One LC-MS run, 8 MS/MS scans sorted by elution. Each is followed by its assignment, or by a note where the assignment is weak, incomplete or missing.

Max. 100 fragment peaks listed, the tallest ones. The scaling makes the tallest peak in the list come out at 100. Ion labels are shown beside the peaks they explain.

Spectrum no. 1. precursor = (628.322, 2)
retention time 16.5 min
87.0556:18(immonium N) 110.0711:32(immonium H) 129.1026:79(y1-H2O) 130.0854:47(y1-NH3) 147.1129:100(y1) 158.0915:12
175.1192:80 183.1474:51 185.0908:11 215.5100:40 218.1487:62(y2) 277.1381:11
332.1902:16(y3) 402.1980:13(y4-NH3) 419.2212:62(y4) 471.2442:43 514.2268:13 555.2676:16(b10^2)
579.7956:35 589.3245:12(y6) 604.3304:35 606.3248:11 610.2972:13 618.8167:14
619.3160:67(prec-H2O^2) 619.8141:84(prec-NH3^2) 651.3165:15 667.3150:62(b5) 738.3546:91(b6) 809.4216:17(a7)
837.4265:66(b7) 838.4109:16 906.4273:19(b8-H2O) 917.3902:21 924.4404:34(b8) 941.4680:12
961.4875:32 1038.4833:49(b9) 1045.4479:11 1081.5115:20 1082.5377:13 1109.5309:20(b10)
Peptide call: H[+15.9949]RIEDAVSNAK
Probability correct: 55%
Measured neutral mass: 1254.629 Da

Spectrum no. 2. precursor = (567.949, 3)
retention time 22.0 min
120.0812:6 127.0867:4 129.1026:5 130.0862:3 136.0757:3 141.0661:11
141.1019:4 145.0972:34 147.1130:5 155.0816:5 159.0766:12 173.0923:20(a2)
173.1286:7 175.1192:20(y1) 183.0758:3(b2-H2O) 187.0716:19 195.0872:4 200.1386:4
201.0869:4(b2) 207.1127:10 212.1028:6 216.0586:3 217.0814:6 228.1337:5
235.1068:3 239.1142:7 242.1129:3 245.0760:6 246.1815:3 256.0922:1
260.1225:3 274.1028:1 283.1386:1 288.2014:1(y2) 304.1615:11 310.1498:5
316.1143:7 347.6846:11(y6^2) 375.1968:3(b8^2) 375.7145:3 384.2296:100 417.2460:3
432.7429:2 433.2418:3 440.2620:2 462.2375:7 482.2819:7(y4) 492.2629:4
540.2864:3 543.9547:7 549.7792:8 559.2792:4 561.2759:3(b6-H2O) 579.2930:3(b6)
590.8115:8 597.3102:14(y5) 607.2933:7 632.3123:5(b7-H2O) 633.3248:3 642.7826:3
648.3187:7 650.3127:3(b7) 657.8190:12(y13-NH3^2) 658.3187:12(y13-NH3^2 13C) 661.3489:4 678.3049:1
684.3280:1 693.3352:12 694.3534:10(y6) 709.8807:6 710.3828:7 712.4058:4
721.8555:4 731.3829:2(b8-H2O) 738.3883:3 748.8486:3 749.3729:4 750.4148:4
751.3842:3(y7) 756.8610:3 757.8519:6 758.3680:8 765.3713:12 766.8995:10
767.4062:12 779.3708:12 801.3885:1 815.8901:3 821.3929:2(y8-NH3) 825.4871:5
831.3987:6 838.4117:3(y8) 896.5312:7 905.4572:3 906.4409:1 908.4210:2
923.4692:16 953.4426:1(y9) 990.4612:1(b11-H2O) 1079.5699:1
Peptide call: EALGHAAVDSGPN[+0.9840]GHLR
Probability correct: 99%
Mods: deamidation on N13
Measured neutral mass: 1700.825 Da
Residues the ladder does not order: E1-A2, L3-A6, G14-H15

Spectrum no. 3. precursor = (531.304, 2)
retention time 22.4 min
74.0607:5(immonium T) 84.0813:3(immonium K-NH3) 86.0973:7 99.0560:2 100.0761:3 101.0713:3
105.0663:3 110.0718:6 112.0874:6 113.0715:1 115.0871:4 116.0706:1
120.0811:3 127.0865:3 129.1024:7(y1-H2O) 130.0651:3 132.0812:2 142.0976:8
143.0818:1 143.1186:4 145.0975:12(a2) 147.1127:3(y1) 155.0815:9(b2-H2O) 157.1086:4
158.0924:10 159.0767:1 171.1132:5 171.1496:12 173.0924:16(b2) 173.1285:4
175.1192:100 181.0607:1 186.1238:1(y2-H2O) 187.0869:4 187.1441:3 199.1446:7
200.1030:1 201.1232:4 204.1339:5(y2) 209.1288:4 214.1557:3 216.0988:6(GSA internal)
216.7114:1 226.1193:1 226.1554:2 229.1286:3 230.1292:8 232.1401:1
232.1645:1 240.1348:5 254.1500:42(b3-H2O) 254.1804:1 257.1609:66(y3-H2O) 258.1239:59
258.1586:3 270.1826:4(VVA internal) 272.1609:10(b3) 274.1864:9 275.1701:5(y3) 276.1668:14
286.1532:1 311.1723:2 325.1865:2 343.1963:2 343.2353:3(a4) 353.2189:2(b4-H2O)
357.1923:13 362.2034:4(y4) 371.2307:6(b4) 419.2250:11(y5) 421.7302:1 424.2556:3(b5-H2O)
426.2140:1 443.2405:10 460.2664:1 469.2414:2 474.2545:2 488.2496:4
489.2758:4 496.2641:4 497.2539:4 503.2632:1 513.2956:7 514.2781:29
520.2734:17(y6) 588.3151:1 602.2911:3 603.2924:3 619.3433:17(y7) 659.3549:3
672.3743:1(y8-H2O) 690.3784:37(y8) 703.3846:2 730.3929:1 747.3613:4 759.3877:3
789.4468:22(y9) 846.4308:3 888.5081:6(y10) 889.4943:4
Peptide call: ATVVAVTGSAGK via the M+1 peak
Probability correct: 99%
Mods: none
Measured neutral mass: 1060.593 Da (M+1 peak)
Residues the ladder does not order: A1-T2

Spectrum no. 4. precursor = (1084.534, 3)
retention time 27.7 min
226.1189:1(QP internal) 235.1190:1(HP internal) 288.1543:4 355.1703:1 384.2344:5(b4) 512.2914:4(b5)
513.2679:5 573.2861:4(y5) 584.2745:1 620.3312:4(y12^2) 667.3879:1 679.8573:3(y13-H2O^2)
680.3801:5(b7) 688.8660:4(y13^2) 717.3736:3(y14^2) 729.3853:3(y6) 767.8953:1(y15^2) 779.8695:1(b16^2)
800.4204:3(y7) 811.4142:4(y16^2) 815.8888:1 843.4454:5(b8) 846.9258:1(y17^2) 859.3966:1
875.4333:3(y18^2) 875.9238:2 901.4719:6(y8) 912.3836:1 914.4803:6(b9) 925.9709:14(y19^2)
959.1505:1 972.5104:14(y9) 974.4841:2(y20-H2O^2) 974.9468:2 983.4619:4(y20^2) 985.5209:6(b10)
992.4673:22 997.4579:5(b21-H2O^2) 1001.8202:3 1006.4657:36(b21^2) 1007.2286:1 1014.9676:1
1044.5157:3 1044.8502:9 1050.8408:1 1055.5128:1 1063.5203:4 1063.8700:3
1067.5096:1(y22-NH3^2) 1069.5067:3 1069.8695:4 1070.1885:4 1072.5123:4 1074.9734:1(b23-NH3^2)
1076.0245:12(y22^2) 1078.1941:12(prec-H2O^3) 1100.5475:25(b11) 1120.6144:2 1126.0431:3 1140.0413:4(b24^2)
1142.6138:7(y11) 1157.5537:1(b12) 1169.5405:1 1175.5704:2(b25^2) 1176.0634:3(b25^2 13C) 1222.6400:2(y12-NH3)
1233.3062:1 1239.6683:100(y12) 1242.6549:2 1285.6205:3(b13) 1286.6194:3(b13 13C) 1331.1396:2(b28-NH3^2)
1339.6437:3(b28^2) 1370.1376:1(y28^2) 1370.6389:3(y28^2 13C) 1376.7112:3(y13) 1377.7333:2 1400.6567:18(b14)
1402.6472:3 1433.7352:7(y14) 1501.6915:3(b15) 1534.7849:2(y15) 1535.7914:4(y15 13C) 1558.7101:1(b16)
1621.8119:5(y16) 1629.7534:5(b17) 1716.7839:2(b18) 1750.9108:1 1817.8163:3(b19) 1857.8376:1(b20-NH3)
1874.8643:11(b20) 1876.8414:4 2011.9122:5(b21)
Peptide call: AGVRQPAYAADGQDTGASTGHPGIATARPVQET via the M+1 peak
Probability correct: 99%
Mods: none
Measured neutral mass: 3250.580 Da (M+1 peak)
Residues the ladder does not order: A1-R4, P6-A7, G23-I24, P29-T33

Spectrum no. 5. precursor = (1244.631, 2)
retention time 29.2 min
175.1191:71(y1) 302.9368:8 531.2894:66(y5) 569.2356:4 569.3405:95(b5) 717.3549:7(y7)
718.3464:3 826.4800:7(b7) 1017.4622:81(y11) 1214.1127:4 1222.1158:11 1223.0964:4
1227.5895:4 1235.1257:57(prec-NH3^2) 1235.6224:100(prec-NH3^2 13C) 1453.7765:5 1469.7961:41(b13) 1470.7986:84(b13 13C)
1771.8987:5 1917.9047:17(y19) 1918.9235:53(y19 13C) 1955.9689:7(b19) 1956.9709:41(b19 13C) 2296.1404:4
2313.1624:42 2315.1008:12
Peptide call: RVVVDKENTTIVDGGGEADAVADR via the M+2 peak
Probability correct: 90%
Mods: none
Measured neutral mass: 2487.247 Da (M+2 peak)
Residues the ladder does not order: R1-D5, K6-E7, N8-D13, G14-E17, A18-D19, A20-D23

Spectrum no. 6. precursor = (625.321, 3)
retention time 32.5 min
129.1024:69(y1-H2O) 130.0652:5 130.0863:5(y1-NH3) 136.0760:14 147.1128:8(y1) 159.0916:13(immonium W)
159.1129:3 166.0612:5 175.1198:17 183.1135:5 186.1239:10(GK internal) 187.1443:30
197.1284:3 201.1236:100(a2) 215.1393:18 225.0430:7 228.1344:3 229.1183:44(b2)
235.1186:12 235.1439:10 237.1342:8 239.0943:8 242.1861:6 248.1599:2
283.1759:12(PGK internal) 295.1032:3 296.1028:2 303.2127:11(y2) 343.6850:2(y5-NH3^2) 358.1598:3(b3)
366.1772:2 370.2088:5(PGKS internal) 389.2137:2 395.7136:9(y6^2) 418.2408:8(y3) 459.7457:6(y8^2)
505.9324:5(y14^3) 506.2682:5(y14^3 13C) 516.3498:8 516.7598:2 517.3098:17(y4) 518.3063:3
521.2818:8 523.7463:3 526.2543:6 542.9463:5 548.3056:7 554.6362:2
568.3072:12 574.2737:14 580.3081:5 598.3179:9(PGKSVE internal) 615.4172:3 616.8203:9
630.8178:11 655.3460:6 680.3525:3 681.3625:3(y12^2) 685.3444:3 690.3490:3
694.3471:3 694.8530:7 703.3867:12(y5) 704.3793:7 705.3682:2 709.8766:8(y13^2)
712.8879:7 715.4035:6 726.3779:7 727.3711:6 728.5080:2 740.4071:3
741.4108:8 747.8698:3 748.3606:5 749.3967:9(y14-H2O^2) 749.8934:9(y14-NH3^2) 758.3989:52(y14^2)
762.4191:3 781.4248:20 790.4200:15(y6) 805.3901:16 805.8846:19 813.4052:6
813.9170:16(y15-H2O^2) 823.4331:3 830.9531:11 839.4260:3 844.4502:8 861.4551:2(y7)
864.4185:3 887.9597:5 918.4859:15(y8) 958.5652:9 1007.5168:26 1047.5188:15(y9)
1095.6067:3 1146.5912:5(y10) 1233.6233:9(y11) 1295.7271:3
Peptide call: DLEPGKSVEGASWVDRK via the M+1 peak
Probability correct: 99%
Mods: none
Measured neutral mass: 1872.941 Da (M+1 peak)
Residues the ladder does not order: D1-L2

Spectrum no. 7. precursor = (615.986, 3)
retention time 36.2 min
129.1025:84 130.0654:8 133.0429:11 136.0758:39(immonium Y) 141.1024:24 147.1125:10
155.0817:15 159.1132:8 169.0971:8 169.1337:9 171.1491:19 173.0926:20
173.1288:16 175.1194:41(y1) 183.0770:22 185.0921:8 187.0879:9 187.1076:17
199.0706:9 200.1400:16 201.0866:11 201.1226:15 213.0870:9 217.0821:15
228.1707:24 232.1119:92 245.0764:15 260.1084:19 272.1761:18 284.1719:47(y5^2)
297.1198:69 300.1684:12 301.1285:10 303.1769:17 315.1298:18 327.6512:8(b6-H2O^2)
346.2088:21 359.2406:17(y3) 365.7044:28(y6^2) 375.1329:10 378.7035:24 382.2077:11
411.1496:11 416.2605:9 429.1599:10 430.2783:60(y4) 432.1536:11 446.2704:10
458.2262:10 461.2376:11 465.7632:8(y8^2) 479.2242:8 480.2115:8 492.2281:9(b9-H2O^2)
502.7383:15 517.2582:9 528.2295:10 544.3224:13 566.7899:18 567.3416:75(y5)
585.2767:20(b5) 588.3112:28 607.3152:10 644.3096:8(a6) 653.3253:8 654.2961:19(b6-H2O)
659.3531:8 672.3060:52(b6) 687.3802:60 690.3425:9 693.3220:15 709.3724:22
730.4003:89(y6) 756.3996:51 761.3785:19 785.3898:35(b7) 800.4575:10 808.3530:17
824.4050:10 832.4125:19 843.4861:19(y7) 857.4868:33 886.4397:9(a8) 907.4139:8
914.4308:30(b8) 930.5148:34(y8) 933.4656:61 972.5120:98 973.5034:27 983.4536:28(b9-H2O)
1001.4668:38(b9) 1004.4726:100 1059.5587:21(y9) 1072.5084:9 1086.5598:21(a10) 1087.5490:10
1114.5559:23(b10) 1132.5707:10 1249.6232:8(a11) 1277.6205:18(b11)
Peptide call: RQNGESLESIYHAAIR via the M+2 peak
Probability correct: 99%
Mods: none
Measured neutral mass: 1844.936 Da (M+2 peak)
Residues the ladder does not order: R1-E5, A14-I15

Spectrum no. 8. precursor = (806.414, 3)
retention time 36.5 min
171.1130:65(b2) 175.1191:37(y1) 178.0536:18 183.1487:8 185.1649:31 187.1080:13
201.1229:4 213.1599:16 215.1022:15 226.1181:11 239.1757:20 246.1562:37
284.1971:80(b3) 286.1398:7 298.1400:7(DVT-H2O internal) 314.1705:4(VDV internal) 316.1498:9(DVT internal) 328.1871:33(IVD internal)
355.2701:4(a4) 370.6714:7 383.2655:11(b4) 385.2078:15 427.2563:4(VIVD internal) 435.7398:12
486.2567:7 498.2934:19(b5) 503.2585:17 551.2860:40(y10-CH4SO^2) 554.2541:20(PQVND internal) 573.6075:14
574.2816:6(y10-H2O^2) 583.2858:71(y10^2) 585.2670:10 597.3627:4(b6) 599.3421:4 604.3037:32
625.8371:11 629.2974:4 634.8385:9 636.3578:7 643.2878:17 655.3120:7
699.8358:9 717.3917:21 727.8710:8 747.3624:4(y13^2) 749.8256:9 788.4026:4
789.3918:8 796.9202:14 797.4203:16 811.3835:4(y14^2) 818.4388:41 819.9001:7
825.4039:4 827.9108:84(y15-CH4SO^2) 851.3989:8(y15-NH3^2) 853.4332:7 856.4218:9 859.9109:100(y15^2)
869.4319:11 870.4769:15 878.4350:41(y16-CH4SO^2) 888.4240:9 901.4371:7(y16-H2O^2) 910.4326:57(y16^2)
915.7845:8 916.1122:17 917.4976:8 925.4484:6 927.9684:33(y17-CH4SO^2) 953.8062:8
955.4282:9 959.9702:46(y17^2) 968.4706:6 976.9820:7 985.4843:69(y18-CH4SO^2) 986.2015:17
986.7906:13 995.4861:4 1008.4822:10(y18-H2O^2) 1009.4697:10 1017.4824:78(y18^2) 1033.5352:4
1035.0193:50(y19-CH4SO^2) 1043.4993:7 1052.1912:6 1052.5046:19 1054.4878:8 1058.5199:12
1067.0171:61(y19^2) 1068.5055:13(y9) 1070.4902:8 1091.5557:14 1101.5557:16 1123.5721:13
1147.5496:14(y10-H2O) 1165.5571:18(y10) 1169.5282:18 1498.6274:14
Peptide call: AVIVDVTPQVNDPSRTM[+15.9949]TTAER via the M+1 peak
Probability correct: 98%
Mods: oxidation on M17
Measured neutral mass: 2416.220 Da (M+1 peak)
Residues the ladder does not order: A1-V2, V10-D12, S14-E21

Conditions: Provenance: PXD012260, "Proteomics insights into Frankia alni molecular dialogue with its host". This one is from Frankia alni ACN14a. The protease used was trypsin. These spectra were measured on Q Exactive.